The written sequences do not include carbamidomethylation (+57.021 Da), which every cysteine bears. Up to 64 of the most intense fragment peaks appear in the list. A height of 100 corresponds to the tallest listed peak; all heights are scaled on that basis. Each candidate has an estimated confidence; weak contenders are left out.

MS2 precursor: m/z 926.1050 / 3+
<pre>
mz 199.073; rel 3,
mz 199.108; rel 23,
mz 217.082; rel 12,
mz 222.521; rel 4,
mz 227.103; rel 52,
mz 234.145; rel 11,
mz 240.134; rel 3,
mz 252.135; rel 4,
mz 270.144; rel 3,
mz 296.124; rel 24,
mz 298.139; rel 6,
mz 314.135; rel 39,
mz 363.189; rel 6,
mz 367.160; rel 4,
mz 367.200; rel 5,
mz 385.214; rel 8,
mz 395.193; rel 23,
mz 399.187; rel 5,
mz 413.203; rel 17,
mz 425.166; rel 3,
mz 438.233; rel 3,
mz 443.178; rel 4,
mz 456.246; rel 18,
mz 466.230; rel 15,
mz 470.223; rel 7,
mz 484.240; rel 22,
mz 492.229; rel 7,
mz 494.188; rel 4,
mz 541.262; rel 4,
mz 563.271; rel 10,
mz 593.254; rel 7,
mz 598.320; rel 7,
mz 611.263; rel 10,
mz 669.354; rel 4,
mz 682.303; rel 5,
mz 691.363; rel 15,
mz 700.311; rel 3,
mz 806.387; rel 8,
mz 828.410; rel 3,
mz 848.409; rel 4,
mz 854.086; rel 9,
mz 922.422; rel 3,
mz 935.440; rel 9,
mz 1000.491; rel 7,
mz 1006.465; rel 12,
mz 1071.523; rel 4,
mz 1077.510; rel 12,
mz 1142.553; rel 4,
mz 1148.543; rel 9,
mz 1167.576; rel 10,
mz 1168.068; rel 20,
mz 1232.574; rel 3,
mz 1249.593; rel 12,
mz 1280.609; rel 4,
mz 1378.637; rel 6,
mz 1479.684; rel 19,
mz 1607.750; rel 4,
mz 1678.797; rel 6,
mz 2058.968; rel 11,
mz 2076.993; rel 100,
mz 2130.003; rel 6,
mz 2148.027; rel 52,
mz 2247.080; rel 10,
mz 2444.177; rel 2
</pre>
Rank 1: SEPESVAPATEAKTETAAAEDKAEESK
Estimated probability: 99%
Mods: none; Elemental formula: C114H186N30O50; Share of listed intensity explained: 82%; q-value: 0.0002; Order not shown by the fragments: S1-E2, P8-E11, A12-K13, S26-K27
Fragment matches: 2076.99 (y20), 227.10 (internal-EP), 2148.03 (y21), 314.14 (b3), 296.12 (b3-H2O), 199.11 (internal-EP-CO), 484.24 (internal-PESVA), 1168.07 (y23^2+ 13C), 1479.68 (y14), 413.20 (internal-PESV), 691.36 (y6), 217.08 (b2), 1006.47 (y9), 1077.51 (y10), 1249.59 (y12), 2058.97 (y20-H2O), 234.15 (y2), 563.27 (y5), 1167.58 (y23^2+), 611.26 (b6-H2O), 2247.08 (y22), 1148.54 (y11), 854.09 (y25^3+), 935.44 (y8), 806.39 (y7), 470.22 (internal-PATEA), 492.23 (y4), 598.32 (internal-PATEAK), 363.19 (y3), 2130.00 (y21-H2O), 1378.64 (y13), 1678.80 (y16), 682.30 (b7-H2O), 399.19 (internal-PATE), 1280.61 (y25^2+), 443.18 (b4), 252.14 (internal-PAT-H2O), 199.07 (b2-H2O), 240.13 (internal-APA), 1232.57 (y12-NH3), 270.14 (internal-PAT), 425.17 (b4-H2O), 700.31 (b7)

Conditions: Organism(s): Verticillium dahliae JR2. Sample conditions: strain: JR2; material: mycelium; medium: potato dextrose medium; time: 5 days growth; extract: GFP-Trap pull-down eluate. Proteolytic enzyme: trypsin. The mass spectrometer was Q Exactive HF. Note that fragments of known charge are reported as if singly charged.